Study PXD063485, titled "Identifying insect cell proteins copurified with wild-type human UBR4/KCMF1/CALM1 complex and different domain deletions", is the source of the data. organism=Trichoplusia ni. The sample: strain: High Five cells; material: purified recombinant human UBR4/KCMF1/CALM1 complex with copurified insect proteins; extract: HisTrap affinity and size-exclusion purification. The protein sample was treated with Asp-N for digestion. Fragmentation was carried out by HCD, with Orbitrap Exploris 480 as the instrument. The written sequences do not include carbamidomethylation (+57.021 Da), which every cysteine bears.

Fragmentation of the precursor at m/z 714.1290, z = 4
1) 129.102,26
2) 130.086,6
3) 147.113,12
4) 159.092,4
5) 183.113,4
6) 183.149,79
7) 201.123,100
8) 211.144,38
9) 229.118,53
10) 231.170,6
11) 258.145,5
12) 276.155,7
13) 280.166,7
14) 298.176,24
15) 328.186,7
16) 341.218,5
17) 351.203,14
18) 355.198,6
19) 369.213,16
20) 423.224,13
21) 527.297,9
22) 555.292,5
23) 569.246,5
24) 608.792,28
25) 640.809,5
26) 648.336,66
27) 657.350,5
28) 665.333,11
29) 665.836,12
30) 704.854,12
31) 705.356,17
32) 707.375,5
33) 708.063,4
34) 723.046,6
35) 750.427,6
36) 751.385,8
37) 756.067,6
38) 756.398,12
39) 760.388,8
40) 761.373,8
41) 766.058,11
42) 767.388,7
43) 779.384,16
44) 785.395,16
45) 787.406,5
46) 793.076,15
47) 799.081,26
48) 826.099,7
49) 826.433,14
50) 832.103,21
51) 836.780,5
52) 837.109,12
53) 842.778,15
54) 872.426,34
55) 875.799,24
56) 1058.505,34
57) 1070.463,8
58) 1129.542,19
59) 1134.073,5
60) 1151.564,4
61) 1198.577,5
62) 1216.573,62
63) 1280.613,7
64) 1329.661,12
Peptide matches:
1. DLVEFEHEKQVAELREKSTPEKVL (60%)
Neutral mass: 2852.487 Da
Assigned peaks: 231.170 [y2 +VL], 750.427 [y13^2], 842.778 [y21^3], 875.799 [y22^3 +V], 229.118 [b2 +DL], 328.186 [b3 +V], 201.123 [a2], 355.198 [internal PEK]